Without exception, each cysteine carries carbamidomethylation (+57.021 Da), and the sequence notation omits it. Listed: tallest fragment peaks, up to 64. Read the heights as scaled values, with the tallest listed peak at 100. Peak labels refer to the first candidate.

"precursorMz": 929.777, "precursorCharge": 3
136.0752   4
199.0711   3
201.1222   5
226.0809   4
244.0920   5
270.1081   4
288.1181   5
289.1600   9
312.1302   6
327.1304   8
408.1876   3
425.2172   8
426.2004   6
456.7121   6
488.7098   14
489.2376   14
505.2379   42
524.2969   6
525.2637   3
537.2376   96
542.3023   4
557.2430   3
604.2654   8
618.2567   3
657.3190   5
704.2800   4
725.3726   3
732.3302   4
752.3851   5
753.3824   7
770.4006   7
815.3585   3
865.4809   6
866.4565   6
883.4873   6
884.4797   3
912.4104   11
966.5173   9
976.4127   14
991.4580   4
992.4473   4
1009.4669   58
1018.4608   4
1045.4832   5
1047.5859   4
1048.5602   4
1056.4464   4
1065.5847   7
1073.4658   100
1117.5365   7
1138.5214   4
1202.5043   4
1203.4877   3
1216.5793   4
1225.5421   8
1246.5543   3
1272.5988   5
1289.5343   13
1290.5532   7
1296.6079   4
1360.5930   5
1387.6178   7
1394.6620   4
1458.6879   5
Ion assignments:
ion	m/z
y2	289.16
y4	489.24
y5	604.27
y6	732.33
y8	976.41
y8^2	488.71
y9	1073.47
y9^2	537.24
y10	1202.50
y11	1289.53
y12	1360.59
y18^2	1009.47
b6	542.30
b7	657.32
b8	770.40
b9	883.49
y7-64	815.36
y8-64	912.41
y8-64^2	456.71
y9-17	1056.45
y9-64^2	505.24
y11-64	1225.54
b3-17	226.08
b4-18	312.13
b5-18	425.22
b5-17	426.20
b6-17	525.26
b8-18	752.39
b8-17	753.38
b9-18	865.48
b9-17	866.46
b10-18	966.52
b11-18	1065.58
internal-SI	201.12
internal-NE	244.09
internal-ASE-18	270.11
internal-ASE	288.12
Hits: {"ANGSIVDLLTVNETASEPPM[Oxidation]QDAENR": "99%"}
Monoisotopic mass: 2786.3029 Da; Cleavages seen: 13 of 25; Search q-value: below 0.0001; Species: Toxoplasma gondii; Measured neutral mass: 2786.309 Da; Order not shown by the fragments: A1-V6, T10-T14, P19-M20, A23-E24, N25-R26

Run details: organism=Toxoplasma gondii ME49. Experimental condition: strain: ME49; extract: in-gel tryptic digest. Digestion protease: trypsin. MS used: Orbitrap Eclipse.